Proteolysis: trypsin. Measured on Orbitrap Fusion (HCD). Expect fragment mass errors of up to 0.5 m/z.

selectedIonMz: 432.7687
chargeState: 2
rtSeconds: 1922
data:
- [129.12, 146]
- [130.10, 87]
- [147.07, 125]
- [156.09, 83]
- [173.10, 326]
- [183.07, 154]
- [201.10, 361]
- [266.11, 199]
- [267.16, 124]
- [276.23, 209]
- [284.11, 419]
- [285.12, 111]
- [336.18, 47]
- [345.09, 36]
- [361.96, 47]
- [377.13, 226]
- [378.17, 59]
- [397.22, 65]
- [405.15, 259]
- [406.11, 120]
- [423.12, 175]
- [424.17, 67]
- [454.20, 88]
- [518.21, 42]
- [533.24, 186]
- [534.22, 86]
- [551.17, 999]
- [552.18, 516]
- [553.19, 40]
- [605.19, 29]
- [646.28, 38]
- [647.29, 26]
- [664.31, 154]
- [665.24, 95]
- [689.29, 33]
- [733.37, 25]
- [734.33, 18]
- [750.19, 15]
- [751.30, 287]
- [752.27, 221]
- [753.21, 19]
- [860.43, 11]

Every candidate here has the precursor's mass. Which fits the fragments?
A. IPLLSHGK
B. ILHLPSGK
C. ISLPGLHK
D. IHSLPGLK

The answer is C, ISLPGLHK. A count of matched b and y ions gives 2 for A, 2 for B, 9 for C and 3 for D.

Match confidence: 0.99
Ions assigned: 129.12: y1-H2O; 147.07: y1; 173.10: a2; 183.07: b2-H2O; 201.10: b2; 266.11: y2-H2O; 276.23: y5^2; 284.11: y2; 397.22: y3; 454.20: y4; 533.24: y5-H2O; 551.17: y5; 646.28: y6-H2O; 664.31: y6; 733.37: y7-H2O; 751.30: y7